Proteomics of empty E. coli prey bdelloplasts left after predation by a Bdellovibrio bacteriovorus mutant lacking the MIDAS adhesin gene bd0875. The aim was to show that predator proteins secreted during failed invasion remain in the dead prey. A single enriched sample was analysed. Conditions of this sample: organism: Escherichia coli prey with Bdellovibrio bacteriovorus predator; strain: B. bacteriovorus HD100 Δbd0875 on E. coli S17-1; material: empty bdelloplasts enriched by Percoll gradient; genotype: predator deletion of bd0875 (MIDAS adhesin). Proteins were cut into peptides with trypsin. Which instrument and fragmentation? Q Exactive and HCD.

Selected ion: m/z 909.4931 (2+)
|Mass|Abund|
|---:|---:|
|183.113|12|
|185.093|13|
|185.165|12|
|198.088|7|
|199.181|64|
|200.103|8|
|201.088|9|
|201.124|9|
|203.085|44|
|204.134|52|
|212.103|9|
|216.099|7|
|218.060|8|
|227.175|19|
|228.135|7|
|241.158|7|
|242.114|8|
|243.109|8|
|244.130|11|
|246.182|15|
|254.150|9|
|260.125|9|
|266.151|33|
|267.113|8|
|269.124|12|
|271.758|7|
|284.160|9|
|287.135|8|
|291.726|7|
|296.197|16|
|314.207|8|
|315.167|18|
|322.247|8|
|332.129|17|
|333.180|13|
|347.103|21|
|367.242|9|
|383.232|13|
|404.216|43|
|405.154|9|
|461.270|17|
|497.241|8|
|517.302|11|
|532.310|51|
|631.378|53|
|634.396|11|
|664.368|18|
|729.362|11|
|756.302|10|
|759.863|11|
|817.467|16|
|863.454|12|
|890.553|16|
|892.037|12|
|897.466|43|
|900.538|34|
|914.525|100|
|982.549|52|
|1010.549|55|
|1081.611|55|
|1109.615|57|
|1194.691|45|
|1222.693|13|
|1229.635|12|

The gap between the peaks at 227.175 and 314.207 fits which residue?
The gap equals 87.032 and corresponds to serine (S), which has a residue mass of 87.032.

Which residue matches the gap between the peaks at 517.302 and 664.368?
The spacing comes out at 147.066. That corresponds to phenylalanine (F), residue mass 147.068.

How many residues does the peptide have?
17 amino acid residues.

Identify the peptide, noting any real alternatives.
IISATNQNLAQFIAEGK [almost certain]

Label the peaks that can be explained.
199.18 (a2), 204.13 (y2), 404.22 (y4), 227.18 (b2), 664.37 (y6), 315.17 (y3-H2O), 296.20 (b3-H2O), 333.18 (y3), 269.12 (int. ATN-H2O), 863.45 (y8), 517.30 (y5), 260.13 (int. SAT), 314.21 (b3), 287.14 (int. ATN), 242.11 (int. SAT-H2O)

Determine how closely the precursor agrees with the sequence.
m/z (calc) = 909.4914; error = +1.8 ppm.